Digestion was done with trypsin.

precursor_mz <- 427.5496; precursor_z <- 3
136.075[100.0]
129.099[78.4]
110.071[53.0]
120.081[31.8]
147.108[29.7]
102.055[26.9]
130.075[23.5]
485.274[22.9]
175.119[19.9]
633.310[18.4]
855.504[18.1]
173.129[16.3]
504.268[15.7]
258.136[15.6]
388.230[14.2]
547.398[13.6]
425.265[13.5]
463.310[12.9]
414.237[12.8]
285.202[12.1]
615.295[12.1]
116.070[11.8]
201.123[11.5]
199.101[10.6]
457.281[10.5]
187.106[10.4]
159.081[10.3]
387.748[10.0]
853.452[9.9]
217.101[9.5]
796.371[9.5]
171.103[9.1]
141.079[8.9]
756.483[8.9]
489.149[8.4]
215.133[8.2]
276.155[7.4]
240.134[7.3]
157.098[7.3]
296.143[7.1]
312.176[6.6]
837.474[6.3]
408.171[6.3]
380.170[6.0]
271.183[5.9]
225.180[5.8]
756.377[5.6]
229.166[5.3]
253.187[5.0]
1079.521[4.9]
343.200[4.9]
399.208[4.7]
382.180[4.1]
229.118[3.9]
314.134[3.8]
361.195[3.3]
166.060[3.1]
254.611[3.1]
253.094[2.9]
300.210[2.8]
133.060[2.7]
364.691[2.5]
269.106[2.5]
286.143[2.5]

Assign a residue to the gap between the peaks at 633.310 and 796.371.
Gap 163.061: tyrosine (Y), residue mass 163.063.

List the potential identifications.
KVDAAYEDLEK
Chance of being right: 99%

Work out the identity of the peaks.
102.055	immonium E
136.075	immonium Y
276.155	y2
286.143	int VDA
343.200	b3
414.237	b4
457.281	a5
485.274	b5
504.268	y4
615.295	y5-H2O
633.310	y5
796.371	y6

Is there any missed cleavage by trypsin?
Missed after K1; count 1.

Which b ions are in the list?
b3, b4 and b5.

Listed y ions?
y2, y4, y5 and y6.

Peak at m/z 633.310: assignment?
The signal at m/z 633.310 corresponds to y5, namely the last 5 residues (EDLEK), charge 1+.